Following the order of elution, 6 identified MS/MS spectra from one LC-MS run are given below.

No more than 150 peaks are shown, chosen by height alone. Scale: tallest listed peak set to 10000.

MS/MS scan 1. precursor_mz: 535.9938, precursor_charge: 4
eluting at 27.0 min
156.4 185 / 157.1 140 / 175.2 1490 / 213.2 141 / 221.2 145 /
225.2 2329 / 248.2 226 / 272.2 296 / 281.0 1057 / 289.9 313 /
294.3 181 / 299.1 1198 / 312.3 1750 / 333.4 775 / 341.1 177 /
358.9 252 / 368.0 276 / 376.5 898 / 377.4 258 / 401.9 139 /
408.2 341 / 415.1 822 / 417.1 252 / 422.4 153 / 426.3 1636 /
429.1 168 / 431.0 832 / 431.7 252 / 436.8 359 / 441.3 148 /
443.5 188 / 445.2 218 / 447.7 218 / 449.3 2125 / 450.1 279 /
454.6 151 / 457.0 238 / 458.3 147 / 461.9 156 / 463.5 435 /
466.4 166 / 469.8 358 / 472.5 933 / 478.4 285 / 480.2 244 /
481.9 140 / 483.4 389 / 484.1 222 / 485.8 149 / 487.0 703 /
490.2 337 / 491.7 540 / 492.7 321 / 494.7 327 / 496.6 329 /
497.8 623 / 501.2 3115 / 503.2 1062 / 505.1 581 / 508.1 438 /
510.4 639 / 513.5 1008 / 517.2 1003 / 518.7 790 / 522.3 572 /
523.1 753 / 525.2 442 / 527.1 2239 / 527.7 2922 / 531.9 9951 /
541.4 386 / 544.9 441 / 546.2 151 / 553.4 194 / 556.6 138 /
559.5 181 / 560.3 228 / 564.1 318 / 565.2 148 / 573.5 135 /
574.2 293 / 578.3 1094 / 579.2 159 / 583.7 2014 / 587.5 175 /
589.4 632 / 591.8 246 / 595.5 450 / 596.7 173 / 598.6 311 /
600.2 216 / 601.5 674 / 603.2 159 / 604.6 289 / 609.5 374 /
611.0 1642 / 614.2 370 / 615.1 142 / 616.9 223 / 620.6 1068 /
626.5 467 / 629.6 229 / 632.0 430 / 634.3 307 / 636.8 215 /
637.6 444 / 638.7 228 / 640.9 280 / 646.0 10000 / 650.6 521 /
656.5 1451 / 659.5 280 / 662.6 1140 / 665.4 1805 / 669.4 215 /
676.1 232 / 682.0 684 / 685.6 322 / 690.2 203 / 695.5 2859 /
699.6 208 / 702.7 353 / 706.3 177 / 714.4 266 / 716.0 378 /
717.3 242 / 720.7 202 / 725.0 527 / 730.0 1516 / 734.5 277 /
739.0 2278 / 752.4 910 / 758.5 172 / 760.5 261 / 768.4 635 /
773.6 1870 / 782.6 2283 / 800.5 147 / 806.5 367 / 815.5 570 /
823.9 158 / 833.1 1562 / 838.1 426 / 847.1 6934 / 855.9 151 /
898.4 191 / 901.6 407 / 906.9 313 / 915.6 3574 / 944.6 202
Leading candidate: SC(cam)QPSRRSESDVSSEHHR [0.99]
Mods: carbamidomethylation on C2
Calculated mass: 2139.9464 Da
Precursor error: -0.2 ppm
Explained intensity: 45%
Bond coverage: 9 of 17
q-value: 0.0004
Protein match: Serine/threonine-protein kinase BRSK1 (BRSK1, A0A6J0TJ53)
Location: 672-689
Taxon: Pogona vitticeps
Observed mass: 2139.946 Da
Peak identities:
175.2 y1
312.3 y2
449.3 y3
225.2 y3++
578.3 y4
665.4 y5
752.4 y6
426.3 y7++
527.7 y9++
248.2 b2
646.0 b11++
431.0 b11+++
695.5 b12++
739.0 b13++
847.1 b15++
915.6 b16++
611.0 b16+++
656.5 b17+++
730.0 b13-H2O++
773.6 b14-H2O++
782.6 b14++ or y13-H2O++
450.1 y3 iso1
579.2 y4 iso1

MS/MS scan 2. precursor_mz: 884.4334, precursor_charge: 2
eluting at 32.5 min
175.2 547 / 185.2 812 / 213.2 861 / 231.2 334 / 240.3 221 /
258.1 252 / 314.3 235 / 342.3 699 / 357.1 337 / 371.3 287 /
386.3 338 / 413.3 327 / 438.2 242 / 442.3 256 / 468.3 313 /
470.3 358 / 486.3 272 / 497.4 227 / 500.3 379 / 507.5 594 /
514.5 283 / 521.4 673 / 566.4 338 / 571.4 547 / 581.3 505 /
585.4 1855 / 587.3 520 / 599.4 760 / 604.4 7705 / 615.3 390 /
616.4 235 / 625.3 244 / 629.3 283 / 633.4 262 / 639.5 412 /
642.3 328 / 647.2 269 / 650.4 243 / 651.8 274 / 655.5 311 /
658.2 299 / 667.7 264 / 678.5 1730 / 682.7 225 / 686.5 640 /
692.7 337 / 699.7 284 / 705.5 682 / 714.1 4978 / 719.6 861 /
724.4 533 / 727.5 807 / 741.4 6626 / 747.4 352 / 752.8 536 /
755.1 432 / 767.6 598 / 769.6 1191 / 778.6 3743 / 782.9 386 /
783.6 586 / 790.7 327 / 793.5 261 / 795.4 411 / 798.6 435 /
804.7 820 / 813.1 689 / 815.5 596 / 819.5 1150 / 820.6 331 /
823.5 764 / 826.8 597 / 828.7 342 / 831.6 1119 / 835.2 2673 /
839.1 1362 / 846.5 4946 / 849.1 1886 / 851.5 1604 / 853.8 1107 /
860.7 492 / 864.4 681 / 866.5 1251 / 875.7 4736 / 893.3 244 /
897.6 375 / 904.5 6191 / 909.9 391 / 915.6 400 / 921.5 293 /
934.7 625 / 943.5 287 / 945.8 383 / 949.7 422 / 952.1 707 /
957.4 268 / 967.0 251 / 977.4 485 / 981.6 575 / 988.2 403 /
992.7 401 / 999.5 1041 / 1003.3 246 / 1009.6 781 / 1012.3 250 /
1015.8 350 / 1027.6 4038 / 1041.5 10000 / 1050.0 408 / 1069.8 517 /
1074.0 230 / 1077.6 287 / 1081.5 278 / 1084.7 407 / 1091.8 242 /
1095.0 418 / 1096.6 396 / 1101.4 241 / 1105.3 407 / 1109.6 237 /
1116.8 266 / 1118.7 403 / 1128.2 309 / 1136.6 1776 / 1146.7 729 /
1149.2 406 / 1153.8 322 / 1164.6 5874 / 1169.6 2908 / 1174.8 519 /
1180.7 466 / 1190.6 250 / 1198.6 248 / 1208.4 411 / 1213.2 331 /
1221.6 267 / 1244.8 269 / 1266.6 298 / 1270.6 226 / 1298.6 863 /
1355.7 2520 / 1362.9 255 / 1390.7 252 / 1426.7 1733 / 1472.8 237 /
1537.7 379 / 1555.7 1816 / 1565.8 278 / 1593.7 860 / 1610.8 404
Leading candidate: VLEAGEKHYHPTC(cam)AR [0.99]
Mods: carbamidomethylation on C13
Calculated mass: 1766.8522 Da
Precursor error: +0.0 ppm
Explained intensity: 65%
Bond coverage: 11 of 14
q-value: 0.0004
Protein match: Actin-binding LIM protein 2 (ABLIM2, A0A6J0UTC9)
Location: 223-237
Taxon: Pogona vitticeps
Observed mass: 1766.852 Da
Peak identities:
175.2 y1
604.4 y5
741.4 y6
904.5 y7
1041.5 y8
1169.6 y9
585.4 y9++
1298.6 y10
1355.7 y11
678.5 y11++
1426.7 y12
714.1 y12++
1555.7 y13
778.6 y13++
835.2 y14++
213.2 b2
342.3 b3
413.3 b4
470.3 b5
599.4 b6
727.5 b7
864.4 b8
1027.6 b9
1164.6 b10
1593.7 b14
587.3 y5-NH3
724.4 y6-NH3
1537.7 y13-H2O
769.6 y13-H2O++
581.3 b6-H2O
846.5 b8-H2O
1009.6 b9-H2O
185.2 a2
314.3 a3
442.3 a5
571.4 a6
999.5 a9
1136.6 a10
875.7 prec-H2O++

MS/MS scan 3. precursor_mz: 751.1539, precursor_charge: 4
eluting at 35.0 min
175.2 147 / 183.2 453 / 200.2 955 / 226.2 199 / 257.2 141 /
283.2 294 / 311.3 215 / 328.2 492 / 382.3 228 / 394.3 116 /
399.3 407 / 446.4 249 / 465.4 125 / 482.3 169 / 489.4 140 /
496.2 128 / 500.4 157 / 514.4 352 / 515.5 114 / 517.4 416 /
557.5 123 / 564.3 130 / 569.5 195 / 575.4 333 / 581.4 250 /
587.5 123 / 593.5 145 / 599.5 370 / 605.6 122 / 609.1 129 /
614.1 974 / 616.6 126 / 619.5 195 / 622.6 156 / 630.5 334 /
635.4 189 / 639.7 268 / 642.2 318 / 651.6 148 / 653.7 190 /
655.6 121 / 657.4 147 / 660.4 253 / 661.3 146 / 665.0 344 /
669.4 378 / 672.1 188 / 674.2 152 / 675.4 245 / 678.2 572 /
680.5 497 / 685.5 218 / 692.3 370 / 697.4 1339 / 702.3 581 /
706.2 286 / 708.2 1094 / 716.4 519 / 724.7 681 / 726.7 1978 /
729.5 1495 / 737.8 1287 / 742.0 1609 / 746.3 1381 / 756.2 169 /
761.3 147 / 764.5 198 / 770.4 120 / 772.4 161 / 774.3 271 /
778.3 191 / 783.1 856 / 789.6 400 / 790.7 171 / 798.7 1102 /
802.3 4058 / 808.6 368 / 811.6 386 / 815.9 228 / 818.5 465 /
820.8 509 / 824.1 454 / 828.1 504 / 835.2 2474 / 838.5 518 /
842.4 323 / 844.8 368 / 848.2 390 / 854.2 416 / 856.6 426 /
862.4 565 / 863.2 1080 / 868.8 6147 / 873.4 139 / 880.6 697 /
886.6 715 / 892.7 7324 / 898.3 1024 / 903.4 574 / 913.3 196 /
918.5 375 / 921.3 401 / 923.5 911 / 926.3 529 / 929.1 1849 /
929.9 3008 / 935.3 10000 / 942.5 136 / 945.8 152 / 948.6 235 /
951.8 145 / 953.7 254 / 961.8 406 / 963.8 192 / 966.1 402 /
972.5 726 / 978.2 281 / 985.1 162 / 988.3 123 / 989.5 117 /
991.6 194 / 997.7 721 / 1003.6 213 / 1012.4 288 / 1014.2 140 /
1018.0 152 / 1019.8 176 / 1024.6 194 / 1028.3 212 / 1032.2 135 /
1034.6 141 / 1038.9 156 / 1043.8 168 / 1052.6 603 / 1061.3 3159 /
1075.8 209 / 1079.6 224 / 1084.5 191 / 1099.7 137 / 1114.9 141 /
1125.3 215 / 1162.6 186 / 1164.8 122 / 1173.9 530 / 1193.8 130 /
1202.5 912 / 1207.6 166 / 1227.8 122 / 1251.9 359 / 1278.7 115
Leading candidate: AQQATVGPKPTQAQLQQPQKTPEQSRR [0.99]
Mods: none
Calculated mass: 3000.5853 Da
Precursor error: +0.4 ppm
Explained intensity: 36%
Bond coverage: 14 of 26
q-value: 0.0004
Protein match: Protein piccolo isoform X3 (PCLO, A0ABM5GGW9)
Location: 733-759
Taxon: Pogona vitticeps
Observed mass: 3000.586 Da
Peak identities:
675.4 y5
614.1 y10++
742.0 y12++
798.7 y13++
898.3 y15++
1061.3 y18++
708.2 y18+++
1125.3 y19++
1173.9 y20++
783.1 y20+++
1202.5 y21++
1251.9 y22++
835.2 y22+++
868.8 y23+++
935.3 y25+++
200.2 b2
328.2 b3
399.3 b4
1079.6 b11

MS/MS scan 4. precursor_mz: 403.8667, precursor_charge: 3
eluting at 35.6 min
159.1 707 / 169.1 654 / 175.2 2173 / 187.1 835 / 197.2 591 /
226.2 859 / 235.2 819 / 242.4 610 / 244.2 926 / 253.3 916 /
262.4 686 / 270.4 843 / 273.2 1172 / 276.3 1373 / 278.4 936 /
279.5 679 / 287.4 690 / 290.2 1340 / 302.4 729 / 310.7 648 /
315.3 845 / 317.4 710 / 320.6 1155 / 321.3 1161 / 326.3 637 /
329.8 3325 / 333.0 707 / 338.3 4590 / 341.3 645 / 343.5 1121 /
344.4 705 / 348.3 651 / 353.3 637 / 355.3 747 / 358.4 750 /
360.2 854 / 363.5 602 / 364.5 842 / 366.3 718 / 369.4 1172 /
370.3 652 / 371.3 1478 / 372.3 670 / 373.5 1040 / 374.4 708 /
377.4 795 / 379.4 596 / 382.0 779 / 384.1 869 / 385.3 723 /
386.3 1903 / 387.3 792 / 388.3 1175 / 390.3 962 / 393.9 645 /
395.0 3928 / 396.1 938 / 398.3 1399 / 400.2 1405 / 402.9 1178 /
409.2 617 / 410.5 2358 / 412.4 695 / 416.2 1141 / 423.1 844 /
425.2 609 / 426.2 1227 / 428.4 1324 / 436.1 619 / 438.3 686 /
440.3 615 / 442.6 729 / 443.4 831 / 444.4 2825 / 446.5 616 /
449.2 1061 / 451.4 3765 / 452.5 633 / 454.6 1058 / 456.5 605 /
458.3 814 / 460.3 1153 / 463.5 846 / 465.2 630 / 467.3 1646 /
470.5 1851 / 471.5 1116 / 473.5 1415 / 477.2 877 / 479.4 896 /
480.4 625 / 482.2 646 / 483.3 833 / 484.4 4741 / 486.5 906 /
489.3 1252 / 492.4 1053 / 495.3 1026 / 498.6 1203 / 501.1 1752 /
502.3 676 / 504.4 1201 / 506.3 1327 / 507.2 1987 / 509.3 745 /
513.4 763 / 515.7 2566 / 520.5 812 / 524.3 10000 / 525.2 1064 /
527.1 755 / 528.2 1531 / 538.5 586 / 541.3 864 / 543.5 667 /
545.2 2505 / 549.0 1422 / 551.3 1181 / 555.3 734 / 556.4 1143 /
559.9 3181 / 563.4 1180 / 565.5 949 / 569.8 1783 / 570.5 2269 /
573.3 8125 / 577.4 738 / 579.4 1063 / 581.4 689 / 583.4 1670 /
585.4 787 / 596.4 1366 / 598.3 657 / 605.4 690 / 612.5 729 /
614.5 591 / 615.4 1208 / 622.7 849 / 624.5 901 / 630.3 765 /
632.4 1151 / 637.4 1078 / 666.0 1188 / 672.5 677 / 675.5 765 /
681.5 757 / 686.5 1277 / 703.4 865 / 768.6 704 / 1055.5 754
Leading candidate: ASREEIGEYR [0.99]
Mods: none
Calculated mass: 1208.5786 Da
Precursor error: -0.2 ppm
Explained intensity: 21%
Bond coverage: 9 of 9
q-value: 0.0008
Protein match: Alpha-internexin (INA, A0A6J0TDK1)
Location: 289-298
Taxon: Pogona vitticeps
Observed mass: 1208.578 Da
Peak identities:
175.2 y1
338.3 y2
467.3 y3
524.3 y4
637.4 y5
569.8 y9++
159.1 b2
315.3 b3
444.4 b4
573.3 b5
686.5 b6
506.3 y4-H2O
426.2 b4-H2O
555.3 b5-H2O
525.2 y4 iso1

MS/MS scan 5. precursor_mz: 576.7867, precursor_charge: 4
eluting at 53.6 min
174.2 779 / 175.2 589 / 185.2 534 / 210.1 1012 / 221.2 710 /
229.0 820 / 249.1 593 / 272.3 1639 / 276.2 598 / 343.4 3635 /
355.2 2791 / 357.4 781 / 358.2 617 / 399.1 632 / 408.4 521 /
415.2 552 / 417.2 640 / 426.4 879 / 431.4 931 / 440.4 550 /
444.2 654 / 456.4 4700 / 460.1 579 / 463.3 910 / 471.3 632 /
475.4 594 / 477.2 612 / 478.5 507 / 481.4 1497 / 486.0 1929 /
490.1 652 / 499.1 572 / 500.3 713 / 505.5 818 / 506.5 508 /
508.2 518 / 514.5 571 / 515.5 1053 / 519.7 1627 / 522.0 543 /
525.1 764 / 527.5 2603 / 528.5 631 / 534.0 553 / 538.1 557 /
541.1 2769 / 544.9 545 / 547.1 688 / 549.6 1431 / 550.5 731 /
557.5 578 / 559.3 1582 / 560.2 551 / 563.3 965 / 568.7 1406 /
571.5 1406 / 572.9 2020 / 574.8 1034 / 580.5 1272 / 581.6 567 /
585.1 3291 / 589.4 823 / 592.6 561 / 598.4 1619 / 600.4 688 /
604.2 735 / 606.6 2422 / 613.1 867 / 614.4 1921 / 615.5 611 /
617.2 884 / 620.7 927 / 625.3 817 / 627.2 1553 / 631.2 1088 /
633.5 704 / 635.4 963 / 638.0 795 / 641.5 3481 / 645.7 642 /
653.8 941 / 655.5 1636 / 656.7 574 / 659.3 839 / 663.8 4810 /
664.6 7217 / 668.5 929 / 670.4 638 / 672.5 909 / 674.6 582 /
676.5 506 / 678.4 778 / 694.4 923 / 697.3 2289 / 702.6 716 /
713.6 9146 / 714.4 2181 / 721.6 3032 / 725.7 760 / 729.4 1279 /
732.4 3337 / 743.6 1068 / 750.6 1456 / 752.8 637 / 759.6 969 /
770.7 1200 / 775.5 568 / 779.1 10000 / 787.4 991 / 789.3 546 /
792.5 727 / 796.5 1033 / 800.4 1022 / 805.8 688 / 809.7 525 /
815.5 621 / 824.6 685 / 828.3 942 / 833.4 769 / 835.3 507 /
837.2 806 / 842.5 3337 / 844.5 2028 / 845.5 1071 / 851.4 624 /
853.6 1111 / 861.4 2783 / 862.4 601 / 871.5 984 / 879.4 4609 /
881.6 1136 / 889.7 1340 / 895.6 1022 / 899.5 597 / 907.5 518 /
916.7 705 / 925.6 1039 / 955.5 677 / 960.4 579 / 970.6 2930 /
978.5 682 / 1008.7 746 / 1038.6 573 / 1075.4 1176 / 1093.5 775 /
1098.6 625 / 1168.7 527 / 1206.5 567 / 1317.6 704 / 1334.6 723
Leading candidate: QHSYDTFVDLQKEDAALAPR [0.99]
Mods: none
Calculated mass: 2303.1182 Da
Precursor error: -0.2 ppm
Explained intensity: 30%
Bond coverage: 14 of 19
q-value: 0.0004
Protein match: Glutamate receptor (GRIN2B, A0ABM5GF56)
Location: 1316-1335
Taxon: Pogona vitticeps
Observed mass: 2303.118 Da
Peak identities:
272.3 y2
343.4 y3
456.4 y4
229.0 y4++
527.5 y5
598.4 y6
842.5 y8
970.6 y9
486.0 y9++
1098.6 y10
606.6 y11++
663.8 y12++
631.2 b5
732.4 b6
879.4 b7
978.5 b8
1093.5 b9
1206.5 b10
1334.6 b11
796.5 b13++
889.7 b15++
541.1 y10-H2O++
249.1 b2-NH3
713.6 y7 or y13++
528.5 y5 iso1

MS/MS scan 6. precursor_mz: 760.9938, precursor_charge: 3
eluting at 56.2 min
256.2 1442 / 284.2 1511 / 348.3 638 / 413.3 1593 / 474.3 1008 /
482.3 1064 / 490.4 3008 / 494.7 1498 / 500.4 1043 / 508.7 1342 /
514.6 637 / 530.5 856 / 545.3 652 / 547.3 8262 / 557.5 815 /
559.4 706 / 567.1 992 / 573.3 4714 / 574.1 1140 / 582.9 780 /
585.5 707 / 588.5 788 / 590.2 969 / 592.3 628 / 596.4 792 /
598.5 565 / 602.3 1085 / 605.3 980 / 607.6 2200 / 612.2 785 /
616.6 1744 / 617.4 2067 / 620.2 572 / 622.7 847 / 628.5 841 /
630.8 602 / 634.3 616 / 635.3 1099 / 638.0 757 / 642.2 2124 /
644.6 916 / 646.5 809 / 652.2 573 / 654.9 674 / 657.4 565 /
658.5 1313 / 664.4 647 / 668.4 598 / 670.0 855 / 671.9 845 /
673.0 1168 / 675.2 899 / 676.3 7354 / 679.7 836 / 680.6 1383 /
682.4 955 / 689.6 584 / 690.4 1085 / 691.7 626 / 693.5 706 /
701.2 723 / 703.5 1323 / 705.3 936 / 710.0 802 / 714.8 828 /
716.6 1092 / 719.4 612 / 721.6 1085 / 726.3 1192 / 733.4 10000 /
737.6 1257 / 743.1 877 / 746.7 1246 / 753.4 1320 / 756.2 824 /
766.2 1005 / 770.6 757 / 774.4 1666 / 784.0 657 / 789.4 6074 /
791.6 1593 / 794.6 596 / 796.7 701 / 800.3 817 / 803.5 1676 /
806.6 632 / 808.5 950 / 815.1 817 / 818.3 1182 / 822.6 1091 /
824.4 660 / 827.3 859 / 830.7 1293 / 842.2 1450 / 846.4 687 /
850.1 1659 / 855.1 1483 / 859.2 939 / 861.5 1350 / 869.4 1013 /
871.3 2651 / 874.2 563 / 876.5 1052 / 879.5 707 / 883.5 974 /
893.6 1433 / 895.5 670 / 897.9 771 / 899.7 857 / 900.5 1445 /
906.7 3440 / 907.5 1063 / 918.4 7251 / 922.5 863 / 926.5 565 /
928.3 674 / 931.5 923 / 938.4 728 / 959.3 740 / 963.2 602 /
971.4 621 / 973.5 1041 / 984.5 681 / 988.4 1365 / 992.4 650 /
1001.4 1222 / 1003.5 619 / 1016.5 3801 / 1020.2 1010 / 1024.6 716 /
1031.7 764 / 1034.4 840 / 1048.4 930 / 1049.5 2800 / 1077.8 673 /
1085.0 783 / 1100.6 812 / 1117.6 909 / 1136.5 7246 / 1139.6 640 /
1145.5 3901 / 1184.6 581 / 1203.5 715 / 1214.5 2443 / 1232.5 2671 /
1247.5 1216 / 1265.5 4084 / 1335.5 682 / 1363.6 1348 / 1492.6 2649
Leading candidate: SRDDVC(cam)PWESMELEGPSMR [0.99]
Mods: carbamidomethylation on C6
Calculated mass: 2279.9609 Da
Precursor error: -0.6 ppm
Explained intensity: 41%
Bond coverage: 11 of 18
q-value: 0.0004
Protein match: Probable G-protein coupled receptor 179 (GPR179, A0A6J0T1G7)
Taxon: Pogona vitticeps
Observed mass: 2279.960 Da
Peak identities:
490.4 y4
547.3 y5
676.3 y6
789.4 y7
918.4 y8
1049.5 y9
1136.5 y10
1265.5 y11
855.1 y14++
474.3 b4
733.4 b6
1016.5 b8
1145.5 b9
1232.5 b10
1363.6 b11
682.4 b11++
1492.6 b12
803.5 b13++
1214.5 b10-H2O
545.3 a5
705.3 a6
573.3 b5 or b9++
988.4 b17++ or a8

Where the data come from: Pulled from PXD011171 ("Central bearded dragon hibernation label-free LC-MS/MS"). Sample: Pogona vitticeps. The study profiles transcriptome and proteome changes across the hibernation season in a reptile, the central bearded dragon. Brain, heart and skeletal muscle were taken from three male animals per time point; proteomics compared late hibernation with 2 months post-arousal using label-free quantification. Digested with trypsin. Spectra were acquired on Orbitrap Fusion Lumos. Low-resolution MS/MS; allow 0.5 m/z on fragment masses.